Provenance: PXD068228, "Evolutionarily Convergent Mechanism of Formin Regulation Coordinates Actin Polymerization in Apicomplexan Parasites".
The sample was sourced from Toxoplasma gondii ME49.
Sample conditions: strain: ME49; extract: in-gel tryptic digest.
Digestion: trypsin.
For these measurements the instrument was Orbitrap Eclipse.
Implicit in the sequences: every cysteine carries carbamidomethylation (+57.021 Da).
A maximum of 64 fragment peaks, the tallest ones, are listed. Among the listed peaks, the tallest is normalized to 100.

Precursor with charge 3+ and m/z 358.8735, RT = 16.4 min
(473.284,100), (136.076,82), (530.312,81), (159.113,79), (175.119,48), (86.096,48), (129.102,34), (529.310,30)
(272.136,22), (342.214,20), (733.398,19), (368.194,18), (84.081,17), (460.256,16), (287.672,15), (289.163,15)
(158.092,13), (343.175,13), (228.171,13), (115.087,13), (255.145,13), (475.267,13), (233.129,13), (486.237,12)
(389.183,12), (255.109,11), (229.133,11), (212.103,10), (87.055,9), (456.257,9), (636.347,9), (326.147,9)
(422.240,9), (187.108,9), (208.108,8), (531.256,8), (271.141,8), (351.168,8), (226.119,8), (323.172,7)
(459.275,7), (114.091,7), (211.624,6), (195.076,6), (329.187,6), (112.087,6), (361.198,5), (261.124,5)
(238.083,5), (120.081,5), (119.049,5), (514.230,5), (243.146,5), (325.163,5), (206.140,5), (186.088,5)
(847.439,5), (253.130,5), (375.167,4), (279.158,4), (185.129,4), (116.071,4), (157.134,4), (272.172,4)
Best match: VKNPYLANR, 99%
PTMs: none
Error: +0.5 ppm
Intensity explained: 51%
Bonds covered: 6 of 8
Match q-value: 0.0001
Stretches of unproven order: V1-K2, L6-A7
Peaks accounted for:
imm(K-NH3) 84.081
imm(L/I) 86.096
imm(N) 87.055
imm(R-NH3) 112.087
imm(Y) 136.076
int(LA-CO) 157.134
y1-NH3 158.092
y1 175.119
int(LA) 185.129
int(AN) 186.088
b4-NH3 2+ 211.624
int(NP) 212.103
b2 228.171
int(PY-CO) 233.129
int(KN) 243.146
int(PY) 261.124
y2-NH3 272.136
y2 289.163
b3 342.214
y3-NH3 343.175
int(NPY) 375.167
b4-NH3 422.240
y4-NH3 456.257
y4 473.284
y5 636.347
y6 733.398
y7 847.439